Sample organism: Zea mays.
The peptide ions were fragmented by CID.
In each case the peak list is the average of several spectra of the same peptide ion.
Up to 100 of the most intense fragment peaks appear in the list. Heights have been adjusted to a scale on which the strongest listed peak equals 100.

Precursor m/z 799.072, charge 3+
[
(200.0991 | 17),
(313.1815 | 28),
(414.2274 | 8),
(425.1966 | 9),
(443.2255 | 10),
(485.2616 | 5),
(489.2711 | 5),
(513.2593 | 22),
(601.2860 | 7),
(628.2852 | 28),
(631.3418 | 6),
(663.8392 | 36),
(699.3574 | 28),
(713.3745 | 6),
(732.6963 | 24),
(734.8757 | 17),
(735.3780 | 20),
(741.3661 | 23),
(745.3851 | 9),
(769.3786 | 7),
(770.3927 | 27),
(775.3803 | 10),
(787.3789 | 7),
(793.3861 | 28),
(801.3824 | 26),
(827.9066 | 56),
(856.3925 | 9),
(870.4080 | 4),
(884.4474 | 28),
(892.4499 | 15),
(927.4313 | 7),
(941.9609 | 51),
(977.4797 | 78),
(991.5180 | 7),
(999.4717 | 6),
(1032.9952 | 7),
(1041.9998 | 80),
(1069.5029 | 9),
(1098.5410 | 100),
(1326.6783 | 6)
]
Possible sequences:
- AQLEADIDAAAPTHVFNAAGVTGR | almost certain
Chemical formula: C103H163N31O35; Calculated monoisotopic mass: 2394.1928 Da; Explained intensity: 91%; Cleavages seen: 16 of 23
What each peak is:
mz,ion
1098.5410,y22(2+)
1041.9998,y21(2+)
977.4797,y20(2+)
827.9066,y17(2+)
941.9609,y19(2+)
663.8392,y13(2+)
793.3861,precursor-NH3(3+)
884.4474,y18(2+)
628.2852,b6
699.3574,y14(2+)
313.1815,b3
770.3927,y16(2+)
732.6963,y22(3+)
741.3661,b7
513.2593,b5
735.3780,y15(2+) M+1
200.0991,b2
734.8757,y15(2+)
892.4499,y9
775.3803,y23(3+)
856.3925,b8
1069.5029,b11
745.3851,y8
425.1966,b4-NH3
927.4313,b9
1032.9952,y21-H2O(2+)
991.5180,y10
1326.6783,y13
631.3418,y7
713.3745,a7
489.2711,y5
485.2616,a5